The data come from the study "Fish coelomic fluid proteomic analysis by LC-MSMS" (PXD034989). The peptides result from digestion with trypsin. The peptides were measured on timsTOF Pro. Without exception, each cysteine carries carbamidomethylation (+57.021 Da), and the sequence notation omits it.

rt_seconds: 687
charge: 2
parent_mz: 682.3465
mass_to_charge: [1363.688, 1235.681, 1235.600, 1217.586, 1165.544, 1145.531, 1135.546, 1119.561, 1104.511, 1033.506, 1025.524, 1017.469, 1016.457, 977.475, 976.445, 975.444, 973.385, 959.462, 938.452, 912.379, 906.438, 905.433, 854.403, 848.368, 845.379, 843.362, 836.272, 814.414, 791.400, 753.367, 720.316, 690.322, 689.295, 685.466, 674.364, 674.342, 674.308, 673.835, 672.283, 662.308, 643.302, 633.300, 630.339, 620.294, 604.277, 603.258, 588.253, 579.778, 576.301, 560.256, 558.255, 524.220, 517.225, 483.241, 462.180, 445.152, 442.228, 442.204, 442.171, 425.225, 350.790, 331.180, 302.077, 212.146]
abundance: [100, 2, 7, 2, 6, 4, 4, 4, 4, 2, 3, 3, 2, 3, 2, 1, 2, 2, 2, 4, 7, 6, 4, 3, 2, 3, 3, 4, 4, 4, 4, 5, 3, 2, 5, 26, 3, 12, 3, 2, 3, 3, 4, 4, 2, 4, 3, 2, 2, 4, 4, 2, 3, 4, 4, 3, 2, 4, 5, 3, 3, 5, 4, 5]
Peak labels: 674.364 y6+; 905.433 y8+; 1033.506 y9+; 1235.600 y11+; 690.322 b6+; 975.444 b9+; 1104.511 b10+; 1217.586 b11+; 1016.457 y9-NH3+; 442.228 b4-NH3+; 673.835 precursor-NH3++; 1363.688 precursor+; 906.438 y8+ isotope
Possible sequences:
1. KTTQCAVEGEIK - high
PTMs: only the fixed ones | Chemical formula: C56H98N16O21S | Calculated mass: 1362.6813 Da | Precursor mass error: -2.1 ppm | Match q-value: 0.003 | Residues whose order the peaks leave open: C5-A6, V7-G9